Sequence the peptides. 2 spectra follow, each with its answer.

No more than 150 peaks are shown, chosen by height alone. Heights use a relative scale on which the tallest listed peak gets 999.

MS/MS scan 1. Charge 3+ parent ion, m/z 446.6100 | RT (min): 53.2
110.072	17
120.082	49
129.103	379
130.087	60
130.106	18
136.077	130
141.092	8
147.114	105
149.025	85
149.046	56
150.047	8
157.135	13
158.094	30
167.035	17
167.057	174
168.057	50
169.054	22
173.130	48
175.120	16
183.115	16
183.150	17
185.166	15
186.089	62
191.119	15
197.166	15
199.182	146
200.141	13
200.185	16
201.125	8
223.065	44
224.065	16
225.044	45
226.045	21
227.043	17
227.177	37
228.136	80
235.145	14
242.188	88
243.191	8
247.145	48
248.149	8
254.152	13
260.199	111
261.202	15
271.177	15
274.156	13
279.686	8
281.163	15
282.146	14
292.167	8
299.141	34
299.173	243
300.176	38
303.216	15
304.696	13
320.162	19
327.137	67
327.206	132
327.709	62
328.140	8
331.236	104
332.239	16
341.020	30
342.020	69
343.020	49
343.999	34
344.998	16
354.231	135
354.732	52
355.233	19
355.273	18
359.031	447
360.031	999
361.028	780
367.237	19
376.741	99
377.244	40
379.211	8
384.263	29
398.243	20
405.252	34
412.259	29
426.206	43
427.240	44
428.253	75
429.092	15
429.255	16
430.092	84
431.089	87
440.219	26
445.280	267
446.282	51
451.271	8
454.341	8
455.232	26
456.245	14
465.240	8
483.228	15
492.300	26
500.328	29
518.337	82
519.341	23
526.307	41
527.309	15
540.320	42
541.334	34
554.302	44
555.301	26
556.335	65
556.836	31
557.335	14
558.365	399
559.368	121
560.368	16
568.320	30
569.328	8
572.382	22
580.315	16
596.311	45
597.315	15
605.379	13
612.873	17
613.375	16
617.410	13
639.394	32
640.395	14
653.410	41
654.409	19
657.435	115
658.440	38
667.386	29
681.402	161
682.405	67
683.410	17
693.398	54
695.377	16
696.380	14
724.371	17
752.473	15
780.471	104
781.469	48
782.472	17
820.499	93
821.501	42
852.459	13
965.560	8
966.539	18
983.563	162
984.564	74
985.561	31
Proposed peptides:
1. LLKYYVLNALK - high, 90%
Molecular formula: C66H108N14O15
Protein: Pre-mRNA-processing-splicing factor 8 (PRPF8, Q6P2Q9)
Interpreted peaks:
129.103 → y1-H2O
130.087 → y1-NH3
130.106 → y1-H2O 13C
136.077 → Imm-Y
147.114 → y1
199.182 → a2
200.185 → a2 13C
227.177 → b2
242.188 → y2-H2O
243.191 → y2-H2O 13C
260.199 → y2
261.202 → y2 13C
279.686 → y5^2
299.173 → internal-LNA
300.176 → internal-LNA 13C
327.206 → internal-VLN
331.236 → y3
332.239 → y3 13C
355.273 → b3
398.243 → internal-VLNA
405.252 → internal-LKY
412.259 → internal-LNAL
426.206 → internal-YYV
428.253 → y4-NH3
429.255 → y4-NH3 13C
455.232 → internal-KYY
500.328 → b4-H2O
518.337 → b4
519.341 → b4 13C
541.334 → y5-NH3
554.302 → internal-KYYV
555.301 → internal-KYYV 13C
556.335 → y9^2
556.836 → y9^2 13C
557.335 → y9^2 13C2
558.365 → y5
559.368 → y5 13C
560.368 → y5 13C2
568.320 → internal-LKYY
569.328 → internal-LKYY 13C
612.873 → y10^2
613.375 → y10^2 13C
653.410 → a5
654.409 → a5 13C
657.435 → y6
658.440 → y6 13C
681.402 → b5
682.405 → b5 13C
683.410 → b5 13C2
752.473 → a6
780.471 → b6
781.469 → b6 13C
782.472 → b6 13C2
820.499 → y7
821.501 → y7 13C
966.539 → y8-NH3
983.563 → y8
984.564 → y8 13C
985.561 → y8 13C2

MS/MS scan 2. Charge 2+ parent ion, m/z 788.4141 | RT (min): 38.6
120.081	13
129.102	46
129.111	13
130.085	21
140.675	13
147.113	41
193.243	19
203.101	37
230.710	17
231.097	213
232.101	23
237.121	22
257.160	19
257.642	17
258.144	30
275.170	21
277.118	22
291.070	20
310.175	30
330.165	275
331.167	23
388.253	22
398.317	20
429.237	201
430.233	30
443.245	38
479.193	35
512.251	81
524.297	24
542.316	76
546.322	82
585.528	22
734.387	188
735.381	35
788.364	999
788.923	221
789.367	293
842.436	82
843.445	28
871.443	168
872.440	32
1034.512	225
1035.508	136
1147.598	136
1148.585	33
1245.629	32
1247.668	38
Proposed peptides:
1. TEVVIYHGMSALQK - very high, 99%
Molecular formula: C70H114N18O21S
Protein: Chromodomain-helicase-DNA-binding protein 1-like (CHD1L, Q86WJ1)
Interpreted peaks:
129.102 → y1-H2O
130.085 → y1-NH3
147.113 → y1
203.101 → a2
231.097 → b2
232.101 → b2 13C
257.160 → y2-H2O
258.144 → y2-NH3
275.170 → y2
330.165 → b3
331.167 → b3 13C
388.253 → y3
429.237 → b4
524.297 → b5-H2O
542.316 → b5
546.322 → y5
734.387 → y7
842.436 → b7
843.445 → b7 13C
871.443 → y8
872.440 → y8 13C
1034.512 → y9
1035.508 → y9 13C
1147.598 → y10

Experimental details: Species of origin: Homo sapiens. The proteins had been digested by trypsin. The method of fragmentation was HCD.